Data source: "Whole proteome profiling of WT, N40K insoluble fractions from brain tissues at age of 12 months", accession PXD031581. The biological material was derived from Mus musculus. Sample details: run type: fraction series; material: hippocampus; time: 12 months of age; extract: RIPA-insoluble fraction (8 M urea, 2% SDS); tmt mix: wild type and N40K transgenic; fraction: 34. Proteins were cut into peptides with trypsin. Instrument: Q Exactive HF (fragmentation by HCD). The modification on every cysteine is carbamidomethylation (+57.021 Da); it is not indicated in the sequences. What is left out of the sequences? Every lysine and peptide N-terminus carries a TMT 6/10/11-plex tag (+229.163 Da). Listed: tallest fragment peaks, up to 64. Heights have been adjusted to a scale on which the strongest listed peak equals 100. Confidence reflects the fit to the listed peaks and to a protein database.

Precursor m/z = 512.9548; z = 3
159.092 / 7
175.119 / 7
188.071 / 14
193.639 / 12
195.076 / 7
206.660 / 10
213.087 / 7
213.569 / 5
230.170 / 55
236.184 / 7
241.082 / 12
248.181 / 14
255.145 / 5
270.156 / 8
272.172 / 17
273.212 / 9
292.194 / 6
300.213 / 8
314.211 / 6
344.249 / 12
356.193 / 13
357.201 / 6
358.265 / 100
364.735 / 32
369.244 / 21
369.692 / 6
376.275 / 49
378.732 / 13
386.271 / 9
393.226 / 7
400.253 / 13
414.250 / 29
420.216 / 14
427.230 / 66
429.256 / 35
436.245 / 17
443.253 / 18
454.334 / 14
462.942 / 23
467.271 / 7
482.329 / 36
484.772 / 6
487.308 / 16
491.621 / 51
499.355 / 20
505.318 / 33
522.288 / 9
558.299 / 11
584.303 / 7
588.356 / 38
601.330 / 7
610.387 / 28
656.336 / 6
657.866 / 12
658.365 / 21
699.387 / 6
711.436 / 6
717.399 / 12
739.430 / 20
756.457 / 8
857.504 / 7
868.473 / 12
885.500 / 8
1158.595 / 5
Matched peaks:
376.275,y1 +K
505.318,y2 +E
386.271,b1 +R
193.639,b1^2
499.355,b2 +I
314.211,b3^2 +Q
756.457,b4 +E
378.732,b4^2
885.500,b5 +E
443.253,b5^2
358.265,y1-H2O
487.308,y2-H2O
588.356,y3-CH4SO
717.399,y4-CH4SO
482.329,b2-NH3
610.387,b3-NH3
739.430,b4-NH3
868.473,b5-NH3
857.504,a5
491.621,precursor-CH4SO^3
230.170,cleaved tag
Assignment: RIQEEM[+15.9949]EK
Confidence: near certain, 99%
Mods: oxidation on M6 | Molecular formula: C59[13C]8H115N15[15N]2O21S | Error: +2.8 ppm | Bonds covered: 7 of 7 | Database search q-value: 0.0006 | Source protein: Unconventional myosin-VI (Myo6, Q64331) | Position in protein: 928-935 | Neutral mass: 1535.843 Da